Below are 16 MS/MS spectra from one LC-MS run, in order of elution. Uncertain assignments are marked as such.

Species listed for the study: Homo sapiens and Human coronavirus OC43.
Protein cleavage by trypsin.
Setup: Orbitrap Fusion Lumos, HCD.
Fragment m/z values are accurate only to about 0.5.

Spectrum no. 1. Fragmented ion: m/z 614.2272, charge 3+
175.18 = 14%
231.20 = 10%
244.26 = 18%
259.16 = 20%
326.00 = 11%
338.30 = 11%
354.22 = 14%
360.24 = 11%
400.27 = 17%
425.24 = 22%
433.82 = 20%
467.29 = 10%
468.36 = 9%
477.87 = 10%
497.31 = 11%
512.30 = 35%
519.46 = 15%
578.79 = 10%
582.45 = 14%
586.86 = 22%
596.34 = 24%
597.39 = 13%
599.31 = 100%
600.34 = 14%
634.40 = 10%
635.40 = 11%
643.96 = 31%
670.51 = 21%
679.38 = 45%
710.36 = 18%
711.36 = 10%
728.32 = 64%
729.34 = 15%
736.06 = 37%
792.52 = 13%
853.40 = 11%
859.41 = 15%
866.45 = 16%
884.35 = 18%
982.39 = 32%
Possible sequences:
  S[+79.9663]TSSHGTDEMESSSYR 30%
  STS[+79.9663]SHGTDEMESSSYR 30%
  STSS[+79.9663]HGTDEMESSSYR 25%
  ST[+79.9663]SSHGTDEMESSSYR 10%
Too few site-determining ions to place the modification firmly.
Protein's organism: Homo sapiens
Fragment ions, assuming the first:
175.18  y1
338.30  y2
425.24  y3
512.30  y4
599.31  y5
728.32  y6
859.41  y7
853.40  b8
982.39  b9
710.36  y6-H2O
884.35  b9-H3PO4
600.34  y5 isotope
729.34  y6 isotope

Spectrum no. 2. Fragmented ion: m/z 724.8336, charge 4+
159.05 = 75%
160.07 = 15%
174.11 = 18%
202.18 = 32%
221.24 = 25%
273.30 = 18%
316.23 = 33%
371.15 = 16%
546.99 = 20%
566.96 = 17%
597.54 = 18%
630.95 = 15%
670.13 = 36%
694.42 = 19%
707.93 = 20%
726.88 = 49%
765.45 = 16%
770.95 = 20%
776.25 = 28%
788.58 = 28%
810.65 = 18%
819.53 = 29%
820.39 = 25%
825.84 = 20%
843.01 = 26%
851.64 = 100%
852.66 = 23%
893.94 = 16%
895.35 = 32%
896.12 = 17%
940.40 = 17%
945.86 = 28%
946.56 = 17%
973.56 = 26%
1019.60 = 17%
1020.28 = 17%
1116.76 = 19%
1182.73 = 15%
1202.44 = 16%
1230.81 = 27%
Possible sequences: no peptide assigned

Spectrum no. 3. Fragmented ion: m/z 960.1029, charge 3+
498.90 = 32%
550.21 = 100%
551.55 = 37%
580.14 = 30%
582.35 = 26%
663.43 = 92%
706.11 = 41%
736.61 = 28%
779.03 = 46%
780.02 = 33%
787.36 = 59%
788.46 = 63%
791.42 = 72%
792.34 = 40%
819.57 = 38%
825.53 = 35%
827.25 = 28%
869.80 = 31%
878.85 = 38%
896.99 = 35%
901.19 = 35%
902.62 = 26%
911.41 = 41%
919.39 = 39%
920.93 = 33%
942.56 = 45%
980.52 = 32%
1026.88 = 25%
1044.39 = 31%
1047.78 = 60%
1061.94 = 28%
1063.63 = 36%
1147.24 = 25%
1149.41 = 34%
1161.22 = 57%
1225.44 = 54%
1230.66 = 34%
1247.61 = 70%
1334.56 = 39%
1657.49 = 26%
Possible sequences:
  SDPEELREPQQ[+0.9840]SFSEAQQQLC[+57.0215]NTR 45%
  SDPEELREPQ[+0.9840]QSFSEAQQQLC[+57.0215]NTR 40%
Too few site-determining ions to place the modification firmly.
Protein's organism: Homo sapiens
Fragment ions, assuming the first:
550.21  y4
663.43  y5
791.42  y6
919.39  y7
1047.78  y8
1247.61  y10
1334.56  y11
1026.88  y17++
736.61  y18+++
1161.22  y19++
1225.44  y20++
827.25  b7
980.52  b17++
1044.39  b18++
902.62  y7-NH3
582.35  b10-H2O++
792.34  y6 isotope

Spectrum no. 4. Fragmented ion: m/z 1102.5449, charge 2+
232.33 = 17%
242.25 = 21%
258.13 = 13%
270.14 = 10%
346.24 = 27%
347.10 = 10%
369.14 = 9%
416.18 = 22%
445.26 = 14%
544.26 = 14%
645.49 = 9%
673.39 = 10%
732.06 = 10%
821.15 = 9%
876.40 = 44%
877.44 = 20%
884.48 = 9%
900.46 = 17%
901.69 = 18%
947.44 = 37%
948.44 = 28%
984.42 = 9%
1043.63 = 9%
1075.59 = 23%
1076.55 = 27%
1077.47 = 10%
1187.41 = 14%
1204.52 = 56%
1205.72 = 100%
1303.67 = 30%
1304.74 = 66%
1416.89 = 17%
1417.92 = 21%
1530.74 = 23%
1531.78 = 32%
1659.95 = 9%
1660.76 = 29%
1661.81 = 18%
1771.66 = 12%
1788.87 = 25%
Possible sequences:
  SSLQQEN[+0.9840]LVEQAGSSSLVNGR 50%
  SSLQQENLVEQ[+0.9840]AGSSSLVNGR 30%
  SSLQQENLVEQAGSSSLVNGR selected as M+1 15%
Protein's organism: Homo sapiens
Fragment ions, assuming the first:
232.33  y2
346.24  y3
445.26  y4
645.49  y6
876.40  y9
947.44  y10
1075.59  y11
1204.52  y12
1303.67  y13
1416.89  y14
1531.78  y15
1660.76  y16
1788.87  y17
416.18  b4
544.26  b5
673.39  b6
901.69  b8
270.14  b3-H2O
884.48  b8-NH3
877.44  y9 isotope
948.44  y10 isotope
1661.81  y16 isotope

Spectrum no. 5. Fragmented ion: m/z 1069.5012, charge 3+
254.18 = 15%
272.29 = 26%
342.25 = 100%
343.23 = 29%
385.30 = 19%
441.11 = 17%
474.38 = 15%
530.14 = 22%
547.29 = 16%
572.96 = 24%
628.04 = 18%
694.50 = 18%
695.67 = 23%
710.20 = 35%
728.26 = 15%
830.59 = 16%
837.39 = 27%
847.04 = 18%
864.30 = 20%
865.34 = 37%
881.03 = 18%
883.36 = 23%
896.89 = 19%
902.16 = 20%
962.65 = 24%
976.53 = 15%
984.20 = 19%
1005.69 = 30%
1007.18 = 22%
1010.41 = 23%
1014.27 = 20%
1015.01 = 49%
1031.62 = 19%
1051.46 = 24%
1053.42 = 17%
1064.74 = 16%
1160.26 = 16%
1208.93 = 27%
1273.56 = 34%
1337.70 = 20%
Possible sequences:
  VATMLQQQYDPQSQAEDQ[+0.9840]SPDSGDLLGRK 35%
  VATMLQQQYDPQ[+0.9840]SQAEDQSPDSGDLLGRK 10%
  VATMLQQQYDPQSQ[+0.9840]AEDQSPDSGDLLGRK 5%
Fragment ions, assuming the first:
1273.56  y12
1015.01  y19++
272.29  b3
342.25  y3-H2O
254.18  b3-H2O
385.30  b4-H2O
883.36  b8-NH3
572.96  y11++ or y16+++

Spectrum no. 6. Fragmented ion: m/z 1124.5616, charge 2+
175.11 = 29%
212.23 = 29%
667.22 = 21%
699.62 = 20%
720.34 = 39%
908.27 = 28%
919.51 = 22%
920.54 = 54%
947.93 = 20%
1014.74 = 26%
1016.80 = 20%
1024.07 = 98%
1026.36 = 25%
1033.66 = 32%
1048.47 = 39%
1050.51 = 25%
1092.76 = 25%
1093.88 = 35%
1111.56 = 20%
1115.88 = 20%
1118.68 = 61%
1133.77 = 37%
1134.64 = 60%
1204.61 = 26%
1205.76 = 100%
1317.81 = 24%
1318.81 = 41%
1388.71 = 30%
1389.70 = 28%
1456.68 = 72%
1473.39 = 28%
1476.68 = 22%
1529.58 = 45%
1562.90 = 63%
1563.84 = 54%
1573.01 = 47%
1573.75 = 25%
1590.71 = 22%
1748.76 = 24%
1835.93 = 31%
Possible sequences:
  NSPNSGQSSALATLTVEQ[+0.9840]LSSR 90%
PTMs: deamidation on Q18
Molecular formula: C91H154N28O38
Bonds covered: 12 of 21
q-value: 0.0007
Protein's organism: Homo sapiens
Fragment ions:
175.11  y1
720.34  y6
920.54  y8
1033.66  y9
1134.64  y10
1205.76  y11
1318.81  y12
1476.68  y14
1563.84  y15
1748.76  y17
1835.93  y18
1024.07  y20++
667.22  b7-H2O
1026.36  b11-NH3
1115.88  p-H2O++

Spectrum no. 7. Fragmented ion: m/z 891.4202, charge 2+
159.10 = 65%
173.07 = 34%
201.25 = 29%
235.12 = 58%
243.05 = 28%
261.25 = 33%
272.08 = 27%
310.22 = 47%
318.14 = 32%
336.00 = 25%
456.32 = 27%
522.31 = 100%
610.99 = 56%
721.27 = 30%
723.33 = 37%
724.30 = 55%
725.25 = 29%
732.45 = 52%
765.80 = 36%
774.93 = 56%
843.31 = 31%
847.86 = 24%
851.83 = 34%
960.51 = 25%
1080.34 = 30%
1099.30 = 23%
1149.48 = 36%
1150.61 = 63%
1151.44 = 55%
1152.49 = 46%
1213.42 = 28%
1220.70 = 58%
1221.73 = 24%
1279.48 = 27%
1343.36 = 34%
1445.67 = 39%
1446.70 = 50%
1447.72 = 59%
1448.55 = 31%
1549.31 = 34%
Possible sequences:
  SM[+15.9949]TPAQADLEFLENAK selected as M+1 25%
Fragment ions:
721.27  y6
1149.48  y10
1445.67  y13
723.33  y13++
847.86  y15++
235.12  b2
336.00  b3
201.25  y2-NH3
318.14  b3-H2O

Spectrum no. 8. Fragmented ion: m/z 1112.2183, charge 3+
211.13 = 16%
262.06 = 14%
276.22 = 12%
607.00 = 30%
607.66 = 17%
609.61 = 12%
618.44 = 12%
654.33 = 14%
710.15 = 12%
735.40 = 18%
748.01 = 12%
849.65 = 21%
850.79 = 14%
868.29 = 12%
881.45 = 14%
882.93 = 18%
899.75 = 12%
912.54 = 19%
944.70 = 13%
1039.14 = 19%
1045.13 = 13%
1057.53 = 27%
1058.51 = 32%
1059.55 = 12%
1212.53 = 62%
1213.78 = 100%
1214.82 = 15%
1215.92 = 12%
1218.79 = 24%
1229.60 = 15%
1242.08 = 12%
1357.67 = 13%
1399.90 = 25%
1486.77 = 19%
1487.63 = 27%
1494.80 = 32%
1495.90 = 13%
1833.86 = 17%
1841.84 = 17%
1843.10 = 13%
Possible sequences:
  RLEDSSQQLGDQEPLGSPLAPGPLAQSVDSN[+0.9840]K 30%
  RLEDSSQQLGDQEPLGSPLAPGPLAQ[+0.9840]SVDSNK 5%
Too few site-determining ions to place the modification firmly.
Fragment ions, assuming the first:
262.06  y2
1213.78  y12
607.66  y12++
1494.80  y15
748.01  y15++
1057.53  b9
1229.60  b11
1357.67  b12
1486.77  b13
1212.53  b11-NH3
868.29  b16-H2O++ or y18-NH3++
1214.82  y12 isotope
1495.90  y15 isotope

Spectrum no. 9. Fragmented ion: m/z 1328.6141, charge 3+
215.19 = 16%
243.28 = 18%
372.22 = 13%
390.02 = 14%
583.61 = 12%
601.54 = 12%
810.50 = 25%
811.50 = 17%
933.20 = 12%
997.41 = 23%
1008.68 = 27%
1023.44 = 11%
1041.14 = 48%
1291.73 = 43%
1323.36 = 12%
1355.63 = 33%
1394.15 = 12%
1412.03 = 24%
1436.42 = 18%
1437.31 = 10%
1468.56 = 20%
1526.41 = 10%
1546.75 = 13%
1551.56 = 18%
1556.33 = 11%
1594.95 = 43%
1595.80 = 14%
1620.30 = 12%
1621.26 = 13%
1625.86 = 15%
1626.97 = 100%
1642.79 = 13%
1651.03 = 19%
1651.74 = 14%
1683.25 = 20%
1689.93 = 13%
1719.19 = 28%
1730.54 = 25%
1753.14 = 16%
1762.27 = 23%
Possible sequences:
  ELFASALSNDLLQNC[+57.0215]QVSEEDGRGEPAM[+15.9949]ESSQ[+0.9840]IVSR 30%
Fragment ions:
997.41  y18++
1041.14  y19++
1291.73  y23++
1355.63  y24++
1412.03  y25++
1468.56  y26++
1526.41  y27++
1626.97  y29++
1683.25  y30++
1719.19  y31++
1762.27  y32++
243.28  b2
390.02  b3
1546.75  y14-NH3
372.22  b3-H2O
215.19  a2
933.20  y17++ or b9

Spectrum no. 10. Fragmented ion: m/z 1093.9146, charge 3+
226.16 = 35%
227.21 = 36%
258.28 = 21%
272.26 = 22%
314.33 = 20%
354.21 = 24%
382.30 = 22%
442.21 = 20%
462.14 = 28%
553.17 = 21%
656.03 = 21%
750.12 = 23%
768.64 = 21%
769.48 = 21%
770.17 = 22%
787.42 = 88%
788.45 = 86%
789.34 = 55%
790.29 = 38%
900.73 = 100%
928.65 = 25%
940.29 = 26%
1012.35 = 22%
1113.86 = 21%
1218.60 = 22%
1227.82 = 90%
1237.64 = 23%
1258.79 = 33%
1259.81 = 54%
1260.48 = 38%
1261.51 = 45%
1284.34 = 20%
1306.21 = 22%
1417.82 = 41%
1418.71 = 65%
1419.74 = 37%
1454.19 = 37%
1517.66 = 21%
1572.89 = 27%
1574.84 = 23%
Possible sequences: no confident match

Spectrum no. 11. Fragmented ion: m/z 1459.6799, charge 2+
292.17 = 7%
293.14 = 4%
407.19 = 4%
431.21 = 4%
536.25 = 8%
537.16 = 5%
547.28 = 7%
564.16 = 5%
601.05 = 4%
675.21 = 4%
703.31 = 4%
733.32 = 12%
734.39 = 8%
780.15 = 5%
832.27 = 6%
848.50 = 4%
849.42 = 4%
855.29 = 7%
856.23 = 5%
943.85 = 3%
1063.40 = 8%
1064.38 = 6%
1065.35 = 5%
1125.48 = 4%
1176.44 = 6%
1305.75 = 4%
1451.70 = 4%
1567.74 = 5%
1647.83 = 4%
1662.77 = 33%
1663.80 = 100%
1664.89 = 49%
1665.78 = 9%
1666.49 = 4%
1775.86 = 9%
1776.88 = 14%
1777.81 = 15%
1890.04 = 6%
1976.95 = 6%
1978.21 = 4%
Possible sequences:
  YQDEYGVSSIIPN[+0.9840]FQISQDSVGNSNR 75%
  YQDEYGVSSIIPNFQ[+0.9840]ISQDSVGNSNR 20%
Too few site-determining ions to place the modification firmly.
Protein's organism: Homo sapiens
Fragment ions, assuming the first:
547.28  y5
733.32  y7
848.50  y8
1063.40  y10
1176.44  y11
1451.70  y13
1663.80  y15
832.27  y15++
1776.88  y16
1890.04  y17
1976.95  y18
292.17  b2
407.19  b3
536.25  b4
855.29  b7
1125.48  b10-NH3
856.23  b7 isotope
1064.38  y10 isotope
1664.89  y15 isotope
1777.81  y16 isotope

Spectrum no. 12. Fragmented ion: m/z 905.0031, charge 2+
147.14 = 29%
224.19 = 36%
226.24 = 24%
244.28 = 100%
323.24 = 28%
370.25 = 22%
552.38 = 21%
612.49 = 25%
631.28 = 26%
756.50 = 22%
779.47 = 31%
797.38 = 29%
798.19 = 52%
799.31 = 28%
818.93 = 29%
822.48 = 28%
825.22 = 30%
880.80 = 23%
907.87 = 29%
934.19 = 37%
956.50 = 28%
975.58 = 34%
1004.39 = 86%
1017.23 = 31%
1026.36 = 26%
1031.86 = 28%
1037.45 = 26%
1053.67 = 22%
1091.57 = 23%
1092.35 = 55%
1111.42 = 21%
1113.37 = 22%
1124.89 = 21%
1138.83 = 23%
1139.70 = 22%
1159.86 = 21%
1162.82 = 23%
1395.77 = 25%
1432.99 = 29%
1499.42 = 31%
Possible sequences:
  QAIGWNINIPALLQ[+0.9840]EK 20%
  QAIGWNIN[+0.9840]IPALLQEK 15%
  QAIGWNINIPALLQEK selected as M+1 10%
  ELIKVLEEANQAINPK 5%
Fragment ions, assuming the first:
147.14  y1
631.28  y5
1026.36  y9
370.25  b4

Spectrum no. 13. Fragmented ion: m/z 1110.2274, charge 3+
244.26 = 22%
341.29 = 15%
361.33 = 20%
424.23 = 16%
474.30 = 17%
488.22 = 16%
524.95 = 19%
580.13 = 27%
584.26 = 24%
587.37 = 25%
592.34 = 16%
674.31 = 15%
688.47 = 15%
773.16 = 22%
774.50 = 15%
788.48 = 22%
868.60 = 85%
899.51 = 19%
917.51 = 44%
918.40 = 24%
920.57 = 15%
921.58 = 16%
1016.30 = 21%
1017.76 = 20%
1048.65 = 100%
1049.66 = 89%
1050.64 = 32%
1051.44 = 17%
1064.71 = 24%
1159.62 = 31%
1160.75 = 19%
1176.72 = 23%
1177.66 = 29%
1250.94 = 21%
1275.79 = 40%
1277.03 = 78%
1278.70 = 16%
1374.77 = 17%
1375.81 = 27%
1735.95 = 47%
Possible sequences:
  LVQTYSVFPNQDEMSDVVVQPYNSLLTLK selected as M+1 25%
  LVQTYSVFPNQ[+0.9840]DEMSDVVVQPYNSLLTLK 25%
  LVQTYSVFPN[+0.9840]QDEMSDVVVQPYNSLLTLK 20%
  LVQTYSVFPNQDEMSDVVVQ[+0.9840]PYNSLLTLK 10%
Protein's organism: Homo sapiens
Fragment ions, assuming the first:
361.33  y3
474.30  y4
788.48  y7
1048.65  y9
524.95  y9++
1176.72  y10
1275.79  y11
1374.77  y12
341.29  b3
1159.62  y10-NH3
424.23  b4-H2O
774.50  b7-NH3
920.57  b8-H2O
921.58  b8-NH3
587.37  y5 or b5-H2O
674.31  b6-H2O or y6
1160.75  y10-NH3 isotope

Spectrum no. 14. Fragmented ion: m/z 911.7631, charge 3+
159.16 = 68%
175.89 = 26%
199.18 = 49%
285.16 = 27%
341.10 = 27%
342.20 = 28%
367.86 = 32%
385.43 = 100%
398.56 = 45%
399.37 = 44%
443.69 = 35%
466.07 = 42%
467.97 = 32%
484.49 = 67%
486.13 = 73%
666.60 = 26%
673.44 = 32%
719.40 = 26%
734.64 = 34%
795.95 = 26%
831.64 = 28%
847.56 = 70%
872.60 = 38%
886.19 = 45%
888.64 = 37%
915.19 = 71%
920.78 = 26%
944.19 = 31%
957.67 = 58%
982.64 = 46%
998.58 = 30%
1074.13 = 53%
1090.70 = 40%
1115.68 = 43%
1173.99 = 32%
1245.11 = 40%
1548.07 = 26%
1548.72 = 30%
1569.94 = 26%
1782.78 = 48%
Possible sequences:
  QGDDSSEWGNSFFWNQ[+0.9840]LLHVPLR 35%
  QGDDSSEWGNSFFWN[+0.9840]QLLHVPLR 30%
  QGDDSSEWGNSFFWNQLLHVPLR selected as M+1 15%
Fragment ions, assuming the first:
385.43  y3
484.49  y4
734.64  y6
367.86  y6++
847.56  y7
1090.70  y9
915.19  y15++
719.40  b7
944.19  b16++
666.60  y16-H2O+++
159.16  imm(W)

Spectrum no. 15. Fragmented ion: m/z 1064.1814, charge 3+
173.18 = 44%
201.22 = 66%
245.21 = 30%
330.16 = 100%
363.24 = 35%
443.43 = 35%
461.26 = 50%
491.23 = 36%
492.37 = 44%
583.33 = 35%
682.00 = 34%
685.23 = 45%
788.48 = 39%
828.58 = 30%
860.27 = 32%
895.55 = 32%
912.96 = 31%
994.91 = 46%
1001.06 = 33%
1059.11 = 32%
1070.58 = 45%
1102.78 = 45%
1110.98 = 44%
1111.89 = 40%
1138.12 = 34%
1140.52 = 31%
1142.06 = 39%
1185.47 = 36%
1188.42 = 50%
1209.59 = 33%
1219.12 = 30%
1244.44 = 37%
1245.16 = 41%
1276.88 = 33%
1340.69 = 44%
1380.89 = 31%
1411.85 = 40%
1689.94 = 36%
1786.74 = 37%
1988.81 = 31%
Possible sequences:
  SLEMLELGLSEAQ[+0.9840]VM[+15.9949]MALSNHLNAVESEK 40%
  SLEMLELGLSEAQ[+0.9840]VMM[+15.9949]ALSNHLNAVESEK 35%
  SLEMLELGLSEAQVMM[+15.9949]ALSNHLNAVESEK selected as M+1 10%
Protein's organism: Homo sapiens
Fragment ions, assuming the first:
363.24  y3
492.37  y4
1140.52  y10
1340.69  y12
1411.85  y13
1689.94  y15
1988.81  y18
994.91  y18++
1188.42  y22++
1244.44  y23++
201.22  b2
330.16  b3
461.26  b4
173.18  a2

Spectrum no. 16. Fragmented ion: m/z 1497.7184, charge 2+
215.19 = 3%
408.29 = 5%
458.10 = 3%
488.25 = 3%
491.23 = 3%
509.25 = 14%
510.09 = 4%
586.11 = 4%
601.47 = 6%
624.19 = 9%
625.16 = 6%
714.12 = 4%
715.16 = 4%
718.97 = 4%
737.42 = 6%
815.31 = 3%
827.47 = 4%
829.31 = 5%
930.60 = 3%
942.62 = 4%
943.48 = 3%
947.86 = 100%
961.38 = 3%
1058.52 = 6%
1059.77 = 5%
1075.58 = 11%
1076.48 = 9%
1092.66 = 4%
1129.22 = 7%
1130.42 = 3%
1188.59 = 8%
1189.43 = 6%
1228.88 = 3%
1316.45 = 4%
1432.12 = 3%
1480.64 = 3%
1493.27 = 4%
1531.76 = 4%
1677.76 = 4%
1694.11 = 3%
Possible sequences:
  LLEETQLDMNEFDN[+0.9840]LLQPIIDTC[+57.0215]TK 45%
  LLEETQLDMNEFDNLLQ[+0.9840]PIIDTC[+57.0215]TK 20%
  LLEETQLDMNEFDNLLQPIIDTC[+57.0215]TK selected as M+1 15%
  LLEETQLDMN[+0.9840]EFDNLLQPIIDTC[+57.0215]TK 10%
Protein's organism: Homo sapiens
Fragment ions, assuming the first:
408.29  y3
509.25  y4
624.19  y5
737.42  y6
947.86  y8
1075.58  y9
1188.59  y10
1531.76  y13
961.38  y16++
827.47  b7
942.62  b8
1316.45  b11
491.23  y4-H2O
930.60  y8-NH3
1058.52  y9-NH3
510.09  y4 isotope
943.48  b8 isotope
1076.48  y9 isotope
1189.43  y10 isotope